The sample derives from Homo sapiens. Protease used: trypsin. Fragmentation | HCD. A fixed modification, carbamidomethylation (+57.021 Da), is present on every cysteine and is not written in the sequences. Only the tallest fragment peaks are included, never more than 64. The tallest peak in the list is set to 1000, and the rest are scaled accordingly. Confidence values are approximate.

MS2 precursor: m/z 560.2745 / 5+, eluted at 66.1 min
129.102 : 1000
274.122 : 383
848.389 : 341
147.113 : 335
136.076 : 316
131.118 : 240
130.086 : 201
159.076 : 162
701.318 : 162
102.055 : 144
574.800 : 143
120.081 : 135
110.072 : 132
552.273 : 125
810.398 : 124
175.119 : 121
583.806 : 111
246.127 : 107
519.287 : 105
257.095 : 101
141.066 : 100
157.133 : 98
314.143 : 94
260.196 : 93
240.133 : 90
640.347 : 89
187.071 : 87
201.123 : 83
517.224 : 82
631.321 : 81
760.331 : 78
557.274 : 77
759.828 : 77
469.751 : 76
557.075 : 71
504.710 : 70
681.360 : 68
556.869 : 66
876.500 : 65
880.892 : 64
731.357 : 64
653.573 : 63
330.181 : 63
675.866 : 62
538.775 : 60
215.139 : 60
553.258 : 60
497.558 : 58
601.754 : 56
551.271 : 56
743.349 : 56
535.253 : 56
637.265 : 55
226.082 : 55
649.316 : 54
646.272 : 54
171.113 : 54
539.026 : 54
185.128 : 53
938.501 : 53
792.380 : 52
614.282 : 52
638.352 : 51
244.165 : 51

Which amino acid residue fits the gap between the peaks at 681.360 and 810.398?
The separation is 129.038, consistent with glutamate (E) at residue mass 129.043.

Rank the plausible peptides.
GEKSDEDKDKEGEALEVKENSGYLK
Certainty: 0.99
Could also be: none

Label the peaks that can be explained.
102.055: immonium E; 129.102: y1-H2O; 130.086: y1-NH3; 136.076: immonium Y; 147.113: y1; 159.076: a2; 187.071: b2; 260.196: y2; 469.751: y8^2; 517.224: b5; 519.287: y9^2; 556.869: prec-NH3^5; 557.075: prec-NH3^5 M+1; 557.274: prec-NH3^5 M+2; 574.800: y10-H2O^2; 583.806: y10^2; 640.347: y11^2; 646.272: b6; 675.866: y12^2; 681.360: y6; 759.828: b14^2; 760.331: b14^2 M+1; 810.398: y7; 880.892: b16^2; 938.501: y8

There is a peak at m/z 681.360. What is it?
The identity of the m/z 681.360 peak is y6: the last 6 residues (NSGYLK), charge 1+.

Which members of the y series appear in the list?
y1, y2, y6, y7, y8, y9, y10, y11 and y12.